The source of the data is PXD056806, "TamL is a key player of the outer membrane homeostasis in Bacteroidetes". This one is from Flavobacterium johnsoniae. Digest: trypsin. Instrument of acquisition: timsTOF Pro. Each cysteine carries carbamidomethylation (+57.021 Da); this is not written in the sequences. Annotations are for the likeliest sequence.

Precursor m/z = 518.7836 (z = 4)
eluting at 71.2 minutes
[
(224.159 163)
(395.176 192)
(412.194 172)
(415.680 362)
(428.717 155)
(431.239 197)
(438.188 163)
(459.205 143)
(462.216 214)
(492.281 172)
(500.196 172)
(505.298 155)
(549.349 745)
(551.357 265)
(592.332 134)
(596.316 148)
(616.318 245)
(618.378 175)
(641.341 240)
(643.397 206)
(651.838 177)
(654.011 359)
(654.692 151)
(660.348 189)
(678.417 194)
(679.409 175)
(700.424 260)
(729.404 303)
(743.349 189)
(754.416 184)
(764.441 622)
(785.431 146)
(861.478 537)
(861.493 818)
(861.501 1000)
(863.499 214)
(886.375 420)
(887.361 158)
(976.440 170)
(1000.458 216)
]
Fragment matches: 549.349: y4 | 764.441: y6 +SQ | 861.493: y7 +P | 641.341: b5 | 754.416: b6 +L
Leading candidate: ILYNHLWDGVPSQVFKR
How sure: 90%
Alternative assignments: none in contention
Modified residues: none
Error: +2.4 ppm
Explained intensity: 24%
Backbone bonds with an ion: 5 of 16
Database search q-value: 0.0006
Organism: Flavobacterium johnsoniae
Observed mass: 2071.105 Da
Order not shown by the fragments: I1-H5, W7-V10, S12-Q13, V14-R17